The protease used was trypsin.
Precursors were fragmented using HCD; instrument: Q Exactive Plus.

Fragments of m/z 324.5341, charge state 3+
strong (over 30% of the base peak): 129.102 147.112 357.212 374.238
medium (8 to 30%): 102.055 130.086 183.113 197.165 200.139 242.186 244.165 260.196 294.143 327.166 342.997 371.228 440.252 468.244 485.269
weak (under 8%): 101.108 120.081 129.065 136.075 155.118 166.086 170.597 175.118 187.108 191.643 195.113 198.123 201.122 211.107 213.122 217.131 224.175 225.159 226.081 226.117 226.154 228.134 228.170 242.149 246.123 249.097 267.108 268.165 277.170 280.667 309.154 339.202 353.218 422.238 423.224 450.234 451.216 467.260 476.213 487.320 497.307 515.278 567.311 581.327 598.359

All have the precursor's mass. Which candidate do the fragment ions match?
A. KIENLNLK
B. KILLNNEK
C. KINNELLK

Choice A (KIENLNLK). The b and y ion matches total 9 for A, 2 for B and 3 for C.

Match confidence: 0.99
Assignments: a1 101.108, imm. E 102.055, y1-H2O 129.102, y1-NH3 130.086, y1 147.112, int. NL-CO 200.139, b2-H2O 224.175, b2-NH3 225.159, int. NL 228.134, b2 242.186, y4^2+ 244.165, y2 260.196, b3-H2O 353.218, y3-NH3 357.212, b3 371.228, y3 374.238, b4-H2O 467.260, b4-NH3 468.244, b4 485.269, y4 487.320, b5-NH3 581.327, b5 598.359